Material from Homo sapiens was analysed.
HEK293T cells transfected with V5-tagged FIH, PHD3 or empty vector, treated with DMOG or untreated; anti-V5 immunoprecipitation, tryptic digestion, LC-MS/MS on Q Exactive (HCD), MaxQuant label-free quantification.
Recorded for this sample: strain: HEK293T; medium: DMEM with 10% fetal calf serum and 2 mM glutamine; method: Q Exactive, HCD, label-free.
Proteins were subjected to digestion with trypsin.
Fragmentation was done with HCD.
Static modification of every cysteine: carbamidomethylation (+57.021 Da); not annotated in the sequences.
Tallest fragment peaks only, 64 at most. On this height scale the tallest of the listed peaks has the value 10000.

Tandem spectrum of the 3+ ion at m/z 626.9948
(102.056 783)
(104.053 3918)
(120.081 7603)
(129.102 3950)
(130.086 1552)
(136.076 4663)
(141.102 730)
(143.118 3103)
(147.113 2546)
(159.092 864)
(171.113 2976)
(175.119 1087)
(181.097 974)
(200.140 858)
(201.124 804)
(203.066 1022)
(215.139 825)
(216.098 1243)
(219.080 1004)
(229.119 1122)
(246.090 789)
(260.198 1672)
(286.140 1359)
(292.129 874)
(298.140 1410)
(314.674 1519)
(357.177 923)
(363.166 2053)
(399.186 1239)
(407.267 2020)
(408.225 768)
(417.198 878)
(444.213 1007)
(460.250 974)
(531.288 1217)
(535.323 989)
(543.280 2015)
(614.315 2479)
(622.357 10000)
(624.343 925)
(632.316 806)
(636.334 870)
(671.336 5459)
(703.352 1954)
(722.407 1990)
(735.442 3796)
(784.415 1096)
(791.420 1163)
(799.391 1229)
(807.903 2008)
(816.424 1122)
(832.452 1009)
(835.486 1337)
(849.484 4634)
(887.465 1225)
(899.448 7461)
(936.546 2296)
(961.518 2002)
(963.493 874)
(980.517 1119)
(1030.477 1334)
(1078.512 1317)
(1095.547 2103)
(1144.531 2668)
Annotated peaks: 622.357 = y5 | 120.081 = immonium F | 899.448 = b9 | 671.336 = b7 | 849.484 = y7 | 129.102 = y1-H2O | 104.053 = immonium M | 735.442 = y6 | 143.118 = internal VA-CO | 171.113 = internal VA | 1144.531 = b11 | 147.113 = y1 | 614.315 = b6 | 1095.547 = y9 | 363.166 = internal SQF | 407.267 = y3 | 543.280 = b5 | 260.198 = y2 | 130.086 = y1-NH3 | 298.140 = b3-NH3 | 286.140 = internal GEV | 216.098 = internal SQ | 229.119 = internal EV | 980.517 = y8 | 784.415 = b8 | 832.452 = y7-NH3 | 444.213 = b4 | 535.323 = y4 | 357.177 = internal GEVA | 963.493 = y8-NH3 | 201.124 = internal IS | 246.090 = internal MN | 102.056 = immonium E
Hits:
* KEGEVAGLDMNISQFLK (firm)
Modifications: none | Chemical formula: C82H135N21O27S | Monoisotopic mass: 1877.9557 Da | Precursor mass error: +3.7 ppm | Explained intensity: 68% | From protein: Poly [ADP-ribose] polymerase tankyrase-1 (TNKS, O95271)